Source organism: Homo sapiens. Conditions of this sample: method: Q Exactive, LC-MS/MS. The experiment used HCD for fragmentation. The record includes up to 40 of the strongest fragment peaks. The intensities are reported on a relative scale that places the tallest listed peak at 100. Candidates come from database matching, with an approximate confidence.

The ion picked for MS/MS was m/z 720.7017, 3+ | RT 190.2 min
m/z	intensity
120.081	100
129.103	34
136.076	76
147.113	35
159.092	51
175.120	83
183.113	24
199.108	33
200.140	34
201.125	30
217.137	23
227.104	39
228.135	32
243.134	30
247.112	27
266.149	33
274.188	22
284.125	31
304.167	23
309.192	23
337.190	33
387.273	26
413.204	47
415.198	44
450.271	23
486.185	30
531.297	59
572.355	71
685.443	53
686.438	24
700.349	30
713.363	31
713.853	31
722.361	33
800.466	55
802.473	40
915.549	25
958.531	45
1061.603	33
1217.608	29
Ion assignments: 175.120 (y1 +R), 274.188 (y2 +V), 387.273 (y3 +L), 572.355 (y5 +NA), 685.443 (y6 +I), 800.466 (y7 +D), 958.531 (y9 +GT), 1217.608 (y12 +GSD), 722.361 (y14^2 +PE), 228.135 (b2 +QV), 531.297 (b5 +FGV), 713.363 (y14-H2O^2), 713.853 (y14-NH3^2), 415.198 (b4-NH3), 700.349 (b6-NH3), 200.140 (a2), 199.108 (int. PE-CO), 227.104 (int. PE), 284.125 (int. PEG), 304.167 (int. VFG), 486.185 (int. PEGSD), 120.081 (imm(F)), 159.092 (imm(W))
Possible identities:
- QVFGVWPEGSDGTDINALVR (0.99)
Chemical formula: C96H146N26O31; Protein: Echinoderm microtubule-associated protein-like 4 (EML4, Q9HC35); Protein positions: 778-797; Species: Homo sapiens; Precursor neutral mass: 2159.083 Da; Order not shown by the fragments: Q1-V2, F3-V5, P7-E8, G9-D11, G12-T13, N16-A17